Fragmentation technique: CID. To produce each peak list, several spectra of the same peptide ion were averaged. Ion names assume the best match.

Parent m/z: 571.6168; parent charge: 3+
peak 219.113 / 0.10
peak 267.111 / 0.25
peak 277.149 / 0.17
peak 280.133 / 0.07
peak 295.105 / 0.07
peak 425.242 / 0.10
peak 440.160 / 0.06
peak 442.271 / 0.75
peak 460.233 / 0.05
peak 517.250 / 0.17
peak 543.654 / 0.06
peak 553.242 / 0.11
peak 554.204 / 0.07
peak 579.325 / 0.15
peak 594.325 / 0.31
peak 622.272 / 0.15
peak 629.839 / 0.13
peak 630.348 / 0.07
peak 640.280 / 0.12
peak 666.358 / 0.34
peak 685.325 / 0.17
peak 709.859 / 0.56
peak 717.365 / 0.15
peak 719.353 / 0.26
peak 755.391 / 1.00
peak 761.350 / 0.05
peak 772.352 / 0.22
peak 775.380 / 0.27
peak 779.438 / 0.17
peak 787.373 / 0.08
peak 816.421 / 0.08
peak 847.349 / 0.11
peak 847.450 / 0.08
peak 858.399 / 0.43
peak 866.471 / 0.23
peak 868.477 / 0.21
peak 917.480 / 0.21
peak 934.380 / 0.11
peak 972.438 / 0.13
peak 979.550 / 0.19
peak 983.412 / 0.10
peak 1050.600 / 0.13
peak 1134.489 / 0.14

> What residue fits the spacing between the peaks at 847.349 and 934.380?
Measured gap 87.031 versus residue mass 87.032: a match to serine (S).

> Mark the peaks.
442.271: y_4+
579.325: y_5+
666.358: y_6+
779.438: y_7+
866.471: y_8+
979.550: y_9+
1050.600: y_10+
594.325: y_11++
629.839: y_12++
709.859: y_13++
775.380: y_14++
517.250: y_14+++
295.105: b_2+
847.349: b_7+
934.380: b_8+
1134.489: b_10+
425.242: y_4-NH3+
267.111: a_2+
280.133: internal AHA
440.160: internal C[Carbamidomethyl]AHA
630.348: y_12++ 13C

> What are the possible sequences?
#1 YMC[Carbamidomethyl]AHALSLSHPGIR (99%)